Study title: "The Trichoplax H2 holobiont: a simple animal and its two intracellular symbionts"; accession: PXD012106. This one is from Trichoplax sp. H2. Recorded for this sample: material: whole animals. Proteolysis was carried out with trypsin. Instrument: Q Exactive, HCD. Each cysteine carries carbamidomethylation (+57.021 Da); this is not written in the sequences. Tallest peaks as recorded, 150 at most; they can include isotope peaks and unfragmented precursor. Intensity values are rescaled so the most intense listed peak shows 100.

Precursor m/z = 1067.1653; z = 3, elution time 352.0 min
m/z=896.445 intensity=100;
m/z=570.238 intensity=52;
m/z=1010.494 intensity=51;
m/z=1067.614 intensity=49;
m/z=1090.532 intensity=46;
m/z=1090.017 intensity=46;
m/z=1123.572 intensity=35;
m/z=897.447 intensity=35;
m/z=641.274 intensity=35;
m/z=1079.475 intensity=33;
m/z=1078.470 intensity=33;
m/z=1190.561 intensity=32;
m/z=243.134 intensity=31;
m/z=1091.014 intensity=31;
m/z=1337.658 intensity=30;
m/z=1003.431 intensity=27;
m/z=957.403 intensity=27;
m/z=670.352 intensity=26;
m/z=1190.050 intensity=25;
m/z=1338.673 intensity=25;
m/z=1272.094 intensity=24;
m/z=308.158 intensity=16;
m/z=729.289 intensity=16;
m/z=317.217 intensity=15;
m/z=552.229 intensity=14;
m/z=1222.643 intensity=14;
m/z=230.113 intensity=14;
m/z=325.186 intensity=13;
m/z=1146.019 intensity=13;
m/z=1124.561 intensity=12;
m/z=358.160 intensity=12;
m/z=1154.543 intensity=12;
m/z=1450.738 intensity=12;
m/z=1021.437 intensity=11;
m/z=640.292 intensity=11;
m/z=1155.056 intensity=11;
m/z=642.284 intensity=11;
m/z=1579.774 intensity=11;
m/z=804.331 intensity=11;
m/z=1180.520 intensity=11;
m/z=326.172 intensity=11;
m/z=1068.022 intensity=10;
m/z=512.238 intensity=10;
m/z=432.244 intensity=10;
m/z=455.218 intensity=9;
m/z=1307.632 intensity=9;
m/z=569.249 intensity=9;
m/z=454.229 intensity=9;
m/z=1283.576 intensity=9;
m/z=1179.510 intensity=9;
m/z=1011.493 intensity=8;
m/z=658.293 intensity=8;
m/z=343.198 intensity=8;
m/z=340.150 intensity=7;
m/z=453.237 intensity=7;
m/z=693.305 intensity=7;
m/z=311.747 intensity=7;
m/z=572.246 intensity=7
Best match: QTLEDAYAEPDNCLEIDVINPETHDLGK
Probability correct: 99%
Chemical formula: C136H211N35O52S; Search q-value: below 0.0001; Order taken from the database: Q1-T2, E4-A6, P10-L14, P21-E22, T23-H24, L26-K28
Fragment matches:
| m/z | ion |
|---|---|
| 230.113 | b2 |
| 243.134 | internal-LE |
| 317.217 | y3 |
| 325.186 | b3-H2O |
| 326.172 | b3-NH3 |
| 340.150 | internal-LED-H2O |
| 343.198 | b3 |
| 358.160 | internal-LED |
| 432.244 | y4 |
| 454.229 | b4-H2O |
| 455.218 | b4-NH3 |
| 569.249 | b5-H2O |
| 570.238 | b5-NH3 |
| 640.292 | b6-H2O |
| 641.274 | b6-NH3 |
| 642.284 | b6-NH3 13C |
| 658.293 | b6 |
| 670.352 | y6 |
| 729.289 | internal-PDNCLE |
| 804.331 | b7-NH3 |
| 896.445 | y8 |
| 897.447 | y8 13C |
| 1003.431 | b9-H2O |
| 1010.494 | y9 |
| 1011.493 | y9 13C |
| 1021.437 | b9 |
| 1090.017 | y19++ |
| 1123.572 | y10 |
| 1146.019 | y20-NH3++ |
| 1154.543 | y20++ |
| 1190.050 | y21++ |
| 1190.561 | y21++ 13C |
| 1222.643 | y11 |
| 1337.658 | y12 |
| 1338.673 | y12 13C |
| 1450.738 | y13 |
| 1579.774 | y14 |